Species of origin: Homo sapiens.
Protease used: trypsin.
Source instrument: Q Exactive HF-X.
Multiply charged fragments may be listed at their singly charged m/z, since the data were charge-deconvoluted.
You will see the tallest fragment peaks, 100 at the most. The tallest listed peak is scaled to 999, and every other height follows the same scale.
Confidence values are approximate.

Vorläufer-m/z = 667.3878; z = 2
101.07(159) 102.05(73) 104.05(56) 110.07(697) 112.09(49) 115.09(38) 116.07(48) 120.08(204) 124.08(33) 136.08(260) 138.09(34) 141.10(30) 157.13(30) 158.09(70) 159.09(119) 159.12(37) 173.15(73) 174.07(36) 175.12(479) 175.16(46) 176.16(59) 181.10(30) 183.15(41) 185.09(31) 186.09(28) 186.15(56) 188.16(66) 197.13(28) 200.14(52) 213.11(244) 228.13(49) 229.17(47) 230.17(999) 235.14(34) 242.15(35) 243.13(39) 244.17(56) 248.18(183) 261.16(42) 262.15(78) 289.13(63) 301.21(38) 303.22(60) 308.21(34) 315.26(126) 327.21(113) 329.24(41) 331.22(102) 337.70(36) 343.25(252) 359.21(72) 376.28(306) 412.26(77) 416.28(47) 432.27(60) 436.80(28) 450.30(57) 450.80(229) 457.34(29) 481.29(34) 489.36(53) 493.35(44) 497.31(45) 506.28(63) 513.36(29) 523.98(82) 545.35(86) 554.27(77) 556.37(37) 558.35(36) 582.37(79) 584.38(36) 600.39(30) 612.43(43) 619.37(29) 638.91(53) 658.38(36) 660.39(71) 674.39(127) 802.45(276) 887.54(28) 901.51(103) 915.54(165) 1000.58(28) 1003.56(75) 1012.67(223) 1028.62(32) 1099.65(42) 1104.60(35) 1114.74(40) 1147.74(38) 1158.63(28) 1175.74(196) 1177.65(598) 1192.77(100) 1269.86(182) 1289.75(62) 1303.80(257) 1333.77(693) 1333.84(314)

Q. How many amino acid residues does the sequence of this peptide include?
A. Its length is 9 residues.

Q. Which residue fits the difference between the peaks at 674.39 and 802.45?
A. They sit 128.06 apart, and that matches glutamine (Q) (residue mass 128.06).

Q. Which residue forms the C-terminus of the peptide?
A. R = arginine.

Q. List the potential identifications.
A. (tmt)-TTLEQLLMR
Posterior probability: 0.99

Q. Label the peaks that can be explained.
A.
  230.17 whole tag
  1333.77 precursor
  175.12 y1
  802.45 b5
  915.54 b6
  101.07 Imm-Q
  674.39 b4
  331.22 b1
  545.35 b3
  1003.56 y8
  102.05 Imm-E
  660.39 y5
  158.09 y1-NH3
  289.13 y2-NH3
  303.22 a1
  432.27 b2
  104.05 Imm-M
  112.09 Imm-R-NH3
  658.38 precursor-H2O++
  1028.62 b7
  887.54 a6

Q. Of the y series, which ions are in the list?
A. y1, y5 and y8.